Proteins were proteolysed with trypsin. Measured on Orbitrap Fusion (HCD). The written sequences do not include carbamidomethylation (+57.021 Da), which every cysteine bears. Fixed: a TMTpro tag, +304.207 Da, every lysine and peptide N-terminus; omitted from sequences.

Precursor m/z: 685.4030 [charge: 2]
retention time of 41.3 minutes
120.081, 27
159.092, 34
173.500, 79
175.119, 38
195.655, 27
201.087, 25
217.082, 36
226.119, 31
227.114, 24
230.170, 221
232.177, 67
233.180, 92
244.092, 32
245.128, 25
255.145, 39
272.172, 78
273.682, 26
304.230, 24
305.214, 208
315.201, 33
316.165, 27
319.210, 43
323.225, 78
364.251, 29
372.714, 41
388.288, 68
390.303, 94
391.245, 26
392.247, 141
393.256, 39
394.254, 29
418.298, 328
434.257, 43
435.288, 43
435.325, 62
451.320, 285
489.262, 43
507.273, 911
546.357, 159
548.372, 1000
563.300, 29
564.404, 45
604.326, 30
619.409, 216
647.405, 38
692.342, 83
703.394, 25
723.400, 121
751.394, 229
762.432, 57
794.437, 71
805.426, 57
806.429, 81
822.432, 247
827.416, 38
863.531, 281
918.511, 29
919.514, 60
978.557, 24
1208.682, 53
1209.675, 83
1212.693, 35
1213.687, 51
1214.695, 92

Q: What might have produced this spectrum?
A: SDPFAPK (confident)

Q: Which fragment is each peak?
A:
| m/z | ion |
|---|---|
| 120.081 | Imm-F |
| 245.128 | internal PF |
| 305.214 | cleaved tag |
| 316.165 | internal PFA |
| 364.251 | a1 |
| 392.247 | b1 |
| 451.320 | y1 |
| 489.262 | b2-H2O |
| 507.273 | b2 |
| 548.372 | y2 |
| 604.326 | b3 |
| 619.409 | y3 |
| 723.400 | a4 |
| 751.394 | b4 |
| 794.437 | a5 |
| 822.432 | b5 |
| 863.531 | y5 |
| 978.557 | y6 |

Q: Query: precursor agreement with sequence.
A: Calculation gives m/z 685.4022, hence an error of +1.2 ppm.

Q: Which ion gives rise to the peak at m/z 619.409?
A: m/z 619.409, ion y3, the last 3 residues (APK), charge 1+.

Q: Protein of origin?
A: Thyroid hormone receptor-associated protein 3 (Thrap3, Q5M7V8), residues 387 to 393 (other genes whose proteins hold it: 1).